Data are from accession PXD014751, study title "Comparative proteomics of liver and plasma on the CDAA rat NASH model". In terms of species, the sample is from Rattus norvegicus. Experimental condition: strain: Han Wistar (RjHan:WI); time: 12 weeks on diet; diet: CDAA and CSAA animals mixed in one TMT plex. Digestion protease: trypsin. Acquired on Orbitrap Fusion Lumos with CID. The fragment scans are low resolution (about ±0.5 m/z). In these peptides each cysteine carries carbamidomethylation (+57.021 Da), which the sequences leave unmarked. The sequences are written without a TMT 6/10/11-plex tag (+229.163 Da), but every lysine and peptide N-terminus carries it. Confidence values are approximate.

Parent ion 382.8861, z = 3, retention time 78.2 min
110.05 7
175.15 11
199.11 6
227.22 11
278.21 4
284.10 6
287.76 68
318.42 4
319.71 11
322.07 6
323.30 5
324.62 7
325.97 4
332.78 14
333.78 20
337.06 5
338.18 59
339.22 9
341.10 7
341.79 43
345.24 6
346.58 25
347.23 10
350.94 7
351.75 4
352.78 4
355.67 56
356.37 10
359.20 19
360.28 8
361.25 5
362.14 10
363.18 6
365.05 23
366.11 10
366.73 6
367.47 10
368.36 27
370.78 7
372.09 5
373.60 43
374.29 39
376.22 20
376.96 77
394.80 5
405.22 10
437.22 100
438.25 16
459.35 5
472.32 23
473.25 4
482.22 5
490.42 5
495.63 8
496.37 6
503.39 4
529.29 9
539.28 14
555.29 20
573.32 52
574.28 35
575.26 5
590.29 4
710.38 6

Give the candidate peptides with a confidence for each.
ELTHVYR (0.99)

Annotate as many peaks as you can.
y1 175.15
y2 338.18
y3 437.22
y4²⁺ 287.76
y6²⁺ 394.80
b1 359.20
b2 472.32
b3 573.32
b4 710.38
b4²⁺ 355.67
b5²⁺ 405.22
b3-H2O 555.29
precursor-H2O³⁺ 376.96
immonium H 110.05
y3 M+1 438.25
b2 M+1 473.25

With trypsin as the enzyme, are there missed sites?
Zero.

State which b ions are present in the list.
b1, b2, b3, b4 and b5.

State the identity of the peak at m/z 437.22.
That peak, m/z 437.22, is y3: the last 3 residues (VYR), charge 1+.

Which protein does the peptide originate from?
Oxysterol-binding protein (Osbp, D4A9D8), residues 780 to 786.